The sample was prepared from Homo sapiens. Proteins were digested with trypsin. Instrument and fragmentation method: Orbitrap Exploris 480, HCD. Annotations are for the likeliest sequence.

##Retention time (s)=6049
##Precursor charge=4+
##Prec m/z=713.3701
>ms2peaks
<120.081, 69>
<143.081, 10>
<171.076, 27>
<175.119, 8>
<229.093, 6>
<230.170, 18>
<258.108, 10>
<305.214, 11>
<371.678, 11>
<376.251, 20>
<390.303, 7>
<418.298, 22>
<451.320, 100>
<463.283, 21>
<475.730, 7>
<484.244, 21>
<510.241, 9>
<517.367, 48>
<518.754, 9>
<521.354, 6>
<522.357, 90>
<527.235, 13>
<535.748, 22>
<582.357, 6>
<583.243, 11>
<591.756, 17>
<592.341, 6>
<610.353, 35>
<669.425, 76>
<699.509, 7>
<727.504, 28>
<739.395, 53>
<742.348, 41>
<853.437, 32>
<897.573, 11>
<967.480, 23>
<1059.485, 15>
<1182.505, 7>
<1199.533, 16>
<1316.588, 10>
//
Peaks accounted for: 175.119 y1 | 742.348 y7 | 371.678 y7^2 | 1059.485 y10 | 1316.588 y13 | 418.298 b1 | 517.367 b2 | 727.504 b4 | 897.573 b6 | 390.303 a1 | 699.509 a4 | 258.108 int GAE | 120.081 immonium F | 305.214 intact tag
Best hit: (tmtpro)-IVPLP(ox)GPP(ox)GAEGLP(ox)GSP(ox)GFP(ox)GPQGDR
Estimated confidence: 35%
Close rivals: none close
Measured neutral mass: 2849.451 Da